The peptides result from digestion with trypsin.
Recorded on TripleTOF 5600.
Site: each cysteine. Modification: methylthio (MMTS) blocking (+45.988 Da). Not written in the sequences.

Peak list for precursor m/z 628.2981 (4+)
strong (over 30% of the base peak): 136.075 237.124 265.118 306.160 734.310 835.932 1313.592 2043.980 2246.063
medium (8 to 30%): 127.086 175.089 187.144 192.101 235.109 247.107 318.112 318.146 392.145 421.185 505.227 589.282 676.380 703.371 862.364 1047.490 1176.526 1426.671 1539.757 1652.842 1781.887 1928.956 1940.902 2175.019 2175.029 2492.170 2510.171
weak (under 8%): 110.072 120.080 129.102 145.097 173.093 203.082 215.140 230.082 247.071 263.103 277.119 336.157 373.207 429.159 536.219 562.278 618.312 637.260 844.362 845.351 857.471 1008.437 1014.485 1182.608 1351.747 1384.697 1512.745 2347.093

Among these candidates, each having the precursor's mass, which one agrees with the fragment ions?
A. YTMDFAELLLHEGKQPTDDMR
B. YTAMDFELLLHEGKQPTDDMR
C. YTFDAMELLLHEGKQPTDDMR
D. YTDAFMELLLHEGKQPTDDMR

Answer: B

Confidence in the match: confident
Peak identities:
110.072 immonium H
120.080 immonium F
136.075 immonium Y
145.097 internal TA-28
173.093 internal TA
235.109 internal DF-28
237.124 a2
247.107 b2-18
263.103 internal DF
265.118 b2
277.119 internal FE
306.160 y2
318.112 internal AMD
318.146 b3-18
336.157 b3
392.145 internal DFE
421.185 y3
429.159 internal PTDD
505.227 internal DFEL
536.219 y4
637.260 y5
734.310 y6
844.362 y7-18
845.351 y7-17
862.364 y7
1047.490 y9
1176.526 y10
1313.592 y11
1426.671 y12
1539.757 y13
1652.842 y14
1781.887 y15
1928.956 y16
2043.980 y17
2175.019 y18
2246.063 y19
2347.093 y20
2510.171 precursor